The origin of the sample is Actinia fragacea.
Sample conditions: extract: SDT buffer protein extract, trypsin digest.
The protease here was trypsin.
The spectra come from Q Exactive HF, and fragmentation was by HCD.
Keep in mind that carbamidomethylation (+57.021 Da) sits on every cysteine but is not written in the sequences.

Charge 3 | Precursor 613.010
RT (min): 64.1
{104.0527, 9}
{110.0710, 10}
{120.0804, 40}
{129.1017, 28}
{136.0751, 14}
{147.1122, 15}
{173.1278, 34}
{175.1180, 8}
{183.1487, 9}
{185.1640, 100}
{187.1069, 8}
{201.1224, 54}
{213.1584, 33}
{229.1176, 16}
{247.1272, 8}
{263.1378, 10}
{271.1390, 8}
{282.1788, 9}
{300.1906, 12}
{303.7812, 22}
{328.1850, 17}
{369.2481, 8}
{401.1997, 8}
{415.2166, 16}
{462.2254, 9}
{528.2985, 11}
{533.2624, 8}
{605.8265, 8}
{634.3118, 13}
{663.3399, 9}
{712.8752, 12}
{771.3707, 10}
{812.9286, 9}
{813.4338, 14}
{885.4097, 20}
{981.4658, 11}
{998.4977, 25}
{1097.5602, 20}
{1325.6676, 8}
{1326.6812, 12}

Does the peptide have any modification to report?
None to report.

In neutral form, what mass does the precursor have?
First m/z − 1.00728, then × 3: 1836.008 Da.

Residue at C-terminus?
Lysine (K)

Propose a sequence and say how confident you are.
VISIVDIVLNHTANNSK [99%]

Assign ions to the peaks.
mz,ion
147.1122,y1
462.2254,y4
533.2624,y5
634.3118,y6
771.3707,y7
885.4097,y8
998.4977,y9
1097.5602,y10
605.8265,y11++
1325.6676,y12
663.3399,y12++
712.8752,y13++
812.9286,y15++
213.1584,b2
300.1906,b3
129.1017,y1-H2O
981.4658,y9-NH3
282.1788,b3-H2O
185.1640,a2
173.1278,internal IS-CO
201.1224,internal IS
229.1176,internal DI
328.1850,internal IVD
415.2166,internal SIVD
110.0710,imm. H
813.4338,y15++ isotope
1326.6812,y12 isotope